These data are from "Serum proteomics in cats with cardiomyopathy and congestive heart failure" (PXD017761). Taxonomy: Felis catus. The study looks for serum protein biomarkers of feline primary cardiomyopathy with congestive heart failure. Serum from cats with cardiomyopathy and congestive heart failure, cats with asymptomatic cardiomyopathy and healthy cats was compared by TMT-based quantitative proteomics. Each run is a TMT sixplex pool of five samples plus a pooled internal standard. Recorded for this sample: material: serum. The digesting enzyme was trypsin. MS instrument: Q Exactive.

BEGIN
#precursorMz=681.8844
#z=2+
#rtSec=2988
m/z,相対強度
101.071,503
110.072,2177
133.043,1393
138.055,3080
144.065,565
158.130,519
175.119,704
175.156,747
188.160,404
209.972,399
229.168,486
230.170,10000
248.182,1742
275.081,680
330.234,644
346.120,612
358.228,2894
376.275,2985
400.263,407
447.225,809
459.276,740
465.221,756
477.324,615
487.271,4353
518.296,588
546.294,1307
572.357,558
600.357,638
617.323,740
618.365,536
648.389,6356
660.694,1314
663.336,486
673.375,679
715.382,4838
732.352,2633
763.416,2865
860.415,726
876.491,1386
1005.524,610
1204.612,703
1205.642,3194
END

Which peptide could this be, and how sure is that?
(tmt)-QELN(deam)GNTK(tmt), almost certain

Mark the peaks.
[(376.275, "y1"), (477.324, "y2"), (648.389, "y4"), (763.416, "y5"), (876.491, "y6"), (358.228, "b1"), (487.271, "b2"), (600.357, "b3"), (715.382, "b4"), (330.234, "a1"), (459.276, "a2"), (572.357, "a3"), (673.375, "p-NH3++"), (101.071, "imm Q"), (230.170, "whole tag")]

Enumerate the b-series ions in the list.
b1, b2, b3 and b4.

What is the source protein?
Vitellogenin domain-containing protein (APOB, A0ABI7X5H2), residues 3312 to 3319.